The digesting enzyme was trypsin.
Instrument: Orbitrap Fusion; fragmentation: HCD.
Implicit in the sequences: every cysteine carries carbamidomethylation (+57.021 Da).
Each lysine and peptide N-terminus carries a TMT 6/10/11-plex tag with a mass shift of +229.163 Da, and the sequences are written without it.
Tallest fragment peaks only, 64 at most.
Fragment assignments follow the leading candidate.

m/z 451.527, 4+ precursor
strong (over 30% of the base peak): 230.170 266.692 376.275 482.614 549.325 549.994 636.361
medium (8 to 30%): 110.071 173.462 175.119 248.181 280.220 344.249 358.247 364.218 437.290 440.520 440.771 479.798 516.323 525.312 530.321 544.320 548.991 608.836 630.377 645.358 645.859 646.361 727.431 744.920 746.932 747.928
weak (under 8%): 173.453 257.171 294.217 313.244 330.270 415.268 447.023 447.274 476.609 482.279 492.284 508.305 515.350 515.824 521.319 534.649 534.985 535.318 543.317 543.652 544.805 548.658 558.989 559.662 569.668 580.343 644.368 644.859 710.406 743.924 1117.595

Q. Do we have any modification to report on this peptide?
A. No, there is none to report.

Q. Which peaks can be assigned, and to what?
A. {"whole tag": 230.170, "y2++": 266.692, "b1++": 294.217, "b2++": 358.247, "y4-NH3++": 364.218, "y1+": 376.275, "precursor-H2O++++": 447.023, "precursor-NH3++++": 447.274, "b8+++": 476.609, "b4++": 479.798, "y2-NH3+": 515.350, "b5-H2O++": 521.319, "b5++": 530.321, "y7++": 544.805, "y8++": 608.836, "y3-NH3+": 630.377, "b7++": 636.361, "y4-NH3+": 727.431}

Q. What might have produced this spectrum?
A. KQWGTPDRK
Chance of being right: 99%